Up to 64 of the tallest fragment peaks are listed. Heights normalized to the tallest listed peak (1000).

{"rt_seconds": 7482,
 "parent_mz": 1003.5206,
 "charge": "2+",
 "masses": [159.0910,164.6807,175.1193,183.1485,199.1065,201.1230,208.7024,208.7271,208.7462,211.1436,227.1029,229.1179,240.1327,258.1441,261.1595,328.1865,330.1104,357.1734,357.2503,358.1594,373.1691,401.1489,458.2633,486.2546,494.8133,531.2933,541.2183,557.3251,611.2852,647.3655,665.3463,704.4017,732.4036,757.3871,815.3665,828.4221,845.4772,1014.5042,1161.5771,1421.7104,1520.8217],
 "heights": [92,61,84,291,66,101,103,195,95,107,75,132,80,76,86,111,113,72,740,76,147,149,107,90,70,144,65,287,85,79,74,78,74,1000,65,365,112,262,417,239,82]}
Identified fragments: 757.3871 (y7) | 357.2503 (y3) | 1161.5771 (y10) | 828.4221 (y8) | 183.1485 (int(PL-CO)) | 1014.5042 (y9) | 1421.7104 (y12) | 401.1489 (int(APEC)) | 373.1691 (b3) | 531.2933 (y5) | 229.1179 (int(DL)) | 330.1104 (int(PEC)) | 845.4772 (b7) | 328.1865 (int(DLV)) | 458.2633 (a4) | 211.1436 (int(PL)) | 201.1230 (int(DL-CO)) | 159.0910 (imm W) | 486.2546 (b4) | 261.1595 (int(FI)) | 611.2852 (int(PECAPL)) | 1520.8217 (y13) | 240.1327 (b2-H2O) | 258.1441 (b2) | 358.1594 (int(EDL)) | 227.1029 (int(PE)) | 732.4036 (b6) | 665.3463 (b11-NH3 2+) | 199.1065 (int(PE-CO))
Candidate: KEDLVFIFWAPECAPLK, 99%
Modifications: none
Precursor error: -5.8 ppm
Intensity explained: 81%
Bond coverage: 11 of 16
Source protein: ADF-H domain-containing protein (MANF, A0ABI7ZQ15)
Protein positions: 140-156

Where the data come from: Sampled organism(s): Felis catus. Recorded for this sample: material: brain tissue; health: healthy. Enzymatic digestion was performed using trypsin. Instrument and fragmentation method: Q Exactive HF, HCD.